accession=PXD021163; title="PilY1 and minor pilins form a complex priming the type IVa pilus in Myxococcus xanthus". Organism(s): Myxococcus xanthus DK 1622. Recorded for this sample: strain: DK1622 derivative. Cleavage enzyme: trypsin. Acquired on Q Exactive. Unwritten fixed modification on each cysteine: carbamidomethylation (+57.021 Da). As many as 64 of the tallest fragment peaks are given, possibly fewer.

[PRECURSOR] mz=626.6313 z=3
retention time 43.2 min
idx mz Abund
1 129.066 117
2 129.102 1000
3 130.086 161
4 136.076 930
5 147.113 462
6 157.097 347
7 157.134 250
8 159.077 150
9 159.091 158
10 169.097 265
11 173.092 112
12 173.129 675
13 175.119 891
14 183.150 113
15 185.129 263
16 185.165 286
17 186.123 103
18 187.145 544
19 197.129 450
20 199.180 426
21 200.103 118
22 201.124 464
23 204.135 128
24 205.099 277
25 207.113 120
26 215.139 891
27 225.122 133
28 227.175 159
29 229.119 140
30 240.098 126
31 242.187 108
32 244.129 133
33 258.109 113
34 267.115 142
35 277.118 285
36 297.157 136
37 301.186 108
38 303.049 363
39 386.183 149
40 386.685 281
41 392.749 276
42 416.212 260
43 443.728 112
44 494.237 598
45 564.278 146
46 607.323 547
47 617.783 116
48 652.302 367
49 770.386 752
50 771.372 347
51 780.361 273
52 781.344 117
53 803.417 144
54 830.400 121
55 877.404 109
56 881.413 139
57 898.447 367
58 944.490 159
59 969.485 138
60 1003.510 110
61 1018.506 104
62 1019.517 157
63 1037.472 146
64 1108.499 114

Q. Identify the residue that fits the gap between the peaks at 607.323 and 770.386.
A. Difference 163.063, in line with tyrosine (Y) (residue mass 163.063).

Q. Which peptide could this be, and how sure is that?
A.
- GHLSQEQEAQYLTSMR, 99%

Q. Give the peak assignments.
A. Y immonium (136.076); y1 (175.119); y4 (494.237); y5 (607.323); b6 (652.302); y6 (770.386); b7 (780.361); y7-NH3 (881.413); y7 (898.447); y8 (969.485); b10 (1108.499)

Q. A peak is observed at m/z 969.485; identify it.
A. The ion observed at m/z 969.485 is y8. It represents the last 8 residues (AQYLTSMR), charge 1+.

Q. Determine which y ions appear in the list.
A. y1, y4, y5, y6, y7 and y8.